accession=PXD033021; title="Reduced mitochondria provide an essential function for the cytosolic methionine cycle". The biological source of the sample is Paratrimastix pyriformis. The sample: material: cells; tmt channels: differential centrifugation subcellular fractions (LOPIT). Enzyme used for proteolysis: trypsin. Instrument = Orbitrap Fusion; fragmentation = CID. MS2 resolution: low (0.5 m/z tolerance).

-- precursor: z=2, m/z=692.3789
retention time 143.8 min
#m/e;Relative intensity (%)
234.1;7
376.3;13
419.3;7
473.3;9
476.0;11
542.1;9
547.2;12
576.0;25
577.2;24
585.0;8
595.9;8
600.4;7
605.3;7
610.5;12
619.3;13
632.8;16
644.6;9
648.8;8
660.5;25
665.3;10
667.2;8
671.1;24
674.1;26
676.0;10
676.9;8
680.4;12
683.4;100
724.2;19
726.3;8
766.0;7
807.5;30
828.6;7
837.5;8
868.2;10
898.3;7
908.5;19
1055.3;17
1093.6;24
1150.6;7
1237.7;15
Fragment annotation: 234.1 (y2), 419.3 (y4), 476.0 (y5), 547.2 (b3), 660.5 (b4), 683.4 (parent-H2O^2+), 724.2 (y7), 807.5 (b5), 837.5 (y8), 908.5 (b6), 1055.3 (y10), 1093.6 (b8), 1150.6 (b9), 1237.7 (b10)
Assignment: (+229.16)-VAFLFTGQGSQ
Conf.: 0.99
Mods: a TMT 6/10/11-plex tag on the N-terminus
Chemical formula: C61[13C]4H99N14[15N]O18
Calculated monoisotopic mass: 1382.7397 Da
Backbone bonds with an ion: 9 of 10
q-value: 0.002
Organism: Paratrimastix pyriformis
Measured neutral mass: 1382.743 Da
Termini: one end was not made by the enzyme
Order not fixed by the main ion series: A2-F3